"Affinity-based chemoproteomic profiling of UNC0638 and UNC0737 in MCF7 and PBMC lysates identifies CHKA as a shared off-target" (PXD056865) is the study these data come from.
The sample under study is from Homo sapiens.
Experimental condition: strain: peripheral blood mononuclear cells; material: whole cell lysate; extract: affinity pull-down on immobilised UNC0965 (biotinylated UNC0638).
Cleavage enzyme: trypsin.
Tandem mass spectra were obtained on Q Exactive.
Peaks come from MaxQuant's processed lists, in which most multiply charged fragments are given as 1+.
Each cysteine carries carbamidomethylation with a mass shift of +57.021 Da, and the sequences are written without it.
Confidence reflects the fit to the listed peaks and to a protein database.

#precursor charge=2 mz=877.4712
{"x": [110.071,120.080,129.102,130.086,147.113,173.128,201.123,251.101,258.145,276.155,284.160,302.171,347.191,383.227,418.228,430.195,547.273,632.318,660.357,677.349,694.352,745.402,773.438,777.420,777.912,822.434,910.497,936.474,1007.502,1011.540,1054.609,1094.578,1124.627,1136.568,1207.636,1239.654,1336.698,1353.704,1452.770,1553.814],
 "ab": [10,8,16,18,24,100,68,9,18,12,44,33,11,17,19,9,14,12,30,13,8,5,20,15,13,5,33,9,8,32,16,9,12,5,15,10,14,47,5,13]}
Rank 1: SITVNDLTHLLEAAEK, probability 99%
Formula: C76H128N20O27; Mass error: +1.2 ppm; Intensity explained: 85%; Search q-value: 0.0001
What each peak is:
| m/z | ion |
|---|---|
| 173.128 | a2 |
| 201.123 | b2 |
| 1353.704 | y12 |
| 284.160 | b3-H2O |
| 910.497 | y8 |
| 302.171 | b3 |
| 1011.540 | y9 |
| 660.357 | y6 |
| 147.113 | y1 |
| 773.438 | y7 |
| 418.228 | y4 |
| 258.145 | y2-H2O |
| 130.086 | y1-NH3 |
| 383.227 | b4-H2O |
| 129.102 | y1-H2O |
| 777.420 | y14^2 |
| 547.273 | y5 |
| 1336.698 | b12 |
| 677.349 | y12^2 |
| 1553.814 | y14 |
| 1124.627 | y10 |
| 276.155 | y2 |
| 347.191 | y3 |
| 1239.654 | y11 |
| 110.071 | H immonium |
| 1094.578 | b10 |
| 430.195 | int(TVND) |
| 1452.770 | y13 |